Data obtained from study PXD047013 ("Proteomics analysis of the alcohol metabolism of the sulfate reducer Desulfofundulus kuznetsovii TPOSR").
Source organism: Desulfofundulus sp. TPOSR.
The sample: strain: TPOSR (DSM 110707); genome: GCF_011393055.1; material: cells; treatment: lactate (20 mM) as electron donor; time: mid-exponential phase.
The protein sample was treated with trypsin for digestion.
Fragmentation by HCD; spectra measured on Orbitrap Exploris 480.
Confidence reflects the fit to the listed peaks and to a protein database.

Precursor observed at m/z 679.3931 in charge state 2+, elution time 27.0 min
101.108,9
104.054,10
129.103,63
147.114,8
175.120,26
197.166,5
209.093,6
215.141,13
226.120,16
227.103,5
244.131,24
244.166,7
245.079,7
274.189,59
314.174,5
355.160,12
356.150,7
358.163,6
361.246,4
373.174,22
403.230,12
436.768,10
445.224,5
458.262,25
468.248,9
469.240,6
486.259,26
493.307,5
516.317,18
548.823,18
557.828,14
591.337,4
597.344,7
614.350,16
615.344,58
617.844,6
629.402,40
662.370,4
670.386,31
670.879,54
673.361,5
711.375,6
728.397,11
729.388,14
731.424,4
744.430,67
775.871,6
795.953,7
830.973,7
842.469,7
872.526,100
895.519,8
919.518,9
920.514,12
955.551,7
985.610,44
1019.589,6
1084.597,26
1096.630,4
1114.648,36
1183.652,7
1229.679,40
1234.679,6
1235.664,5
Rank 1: KDEVKELLEVR
Probability correct: 99%
Modifications: none
Formula: C59H104N16O20
Theoretical neutral mass: 1356.7613 Da
Precursor error: +7.6 ppm
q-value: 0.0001
Source protein: GntR family transcriptional regulator, transcriptional repressor for pyruvate dehydrogenase complex (SAMN02745219_00778, A0A1M6CW18)
Measured neutral mass: 1356.772 Da
Assignments:
* 101.108 = a1
* 175.120 = y1
* 226.120 = b2-H2O
* 227.103 = b2-NH3
* 244.131 = b2
* 245.079 = int(DE)
* 274.189 = y2
* 355.160 = b3-H2O
* 356.150 = b3-NH3
* 373.174 = b3
* 403.230 = y3
* 486.259 = int(EVKE)
* 493.307 = y8++
* 516.317 = y4
* 548.823 = y9-H2O++
* 557.828 = y9++
* 615.344 = y10++
* 629.402 = y5
* 670.386 = p-H2O++
* 670.879 = p-NH3++
* 711.375 = b6-H2O
* 729.388 = b6
* 842.469 = b7
* 955.551 = b8
* 985.610 = y8
* 1084.597 = b9
* 1114.648 = y9
* 1183.652 = b10
* 1229.679 = y10
Probably co-isolated: MNKAELISQVAEKTELTK, charge 3, m/z 678.37; its peaks: y1 147.114, y3 361.246, b4 445.224, y5 591.337, y8 919.518